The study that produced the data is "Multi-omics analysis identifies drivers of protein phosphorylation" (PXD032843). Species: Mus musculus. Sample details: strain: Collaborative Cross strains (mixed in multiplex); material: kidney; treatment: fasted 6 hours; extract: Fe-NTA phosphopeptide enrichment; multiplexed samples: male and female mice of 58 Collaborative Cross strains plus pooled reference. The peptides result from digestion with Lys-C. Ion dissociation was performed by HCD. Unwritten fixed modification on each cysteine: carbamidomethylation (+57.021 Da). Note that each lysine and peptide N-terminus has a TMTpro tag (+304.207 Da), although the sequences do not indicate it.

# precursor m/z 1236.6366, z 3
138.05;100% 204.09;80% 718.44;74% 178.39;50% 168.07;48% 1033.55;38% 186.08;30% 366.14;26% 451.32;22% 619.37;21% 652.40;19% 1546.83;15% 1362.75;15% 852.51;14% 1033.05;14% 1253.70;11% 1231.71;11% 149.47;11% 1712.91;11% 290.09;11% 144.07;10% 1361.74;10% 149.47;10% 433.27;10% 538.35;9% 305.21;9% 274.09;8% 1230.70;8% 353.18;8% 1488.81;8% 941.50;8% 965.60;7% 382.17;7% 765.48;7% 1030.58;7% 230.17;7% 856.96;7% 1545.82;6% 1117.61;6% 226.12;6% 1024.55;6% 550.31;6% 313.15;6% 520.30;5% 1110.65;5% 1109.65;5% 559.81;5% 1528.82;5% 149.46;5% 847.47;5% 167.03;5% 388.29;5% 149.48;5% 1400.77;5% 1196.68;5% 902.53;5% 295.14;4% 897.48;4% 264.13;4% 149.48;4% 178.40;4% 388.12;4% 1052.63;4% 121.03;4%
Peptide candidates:
  QSVVPSQSLMTT(+79.97)PPASPQSFGSGSLSINSK (70%)
  QSVVPSQSLMT(+79.97)TPPASPQSFGSGSLSINSK (15%)
  QSVVPSQSLMTTPPAS(+79.97)PQSFGSGSLSINSK (10%)
Fragment matches (best match): 295.14: internal PSQ-H2O | 305.21: whole tag | 313.15: internal PSQ | 353.18: internal PPAS | 433.27: b1 | 451.32: y1 | 520.30: b2 | 538.35: y2 | 619.37: b3 | 652.40: y3 | 718.44: b4 | 765.48: y4 | 852.51: y5 | 856.96: y14++ | 902.53: b6 | 965.60: y6 | 1030.58: b7 | 1033.05: y18++ | 1052.63: y7 | 1109.65: y8 | 1110.65: y8 isotope | 1117.61: b8 | 1196.68: y9 | 1230.70: b9 | 1231.71: b9 isotope | 1253.70: y10 | 1361.74: b10 | 1362.75: b10 isotope | 1400.77: y11 | 1545.82: b12-H3PO4 | 1712.91: y14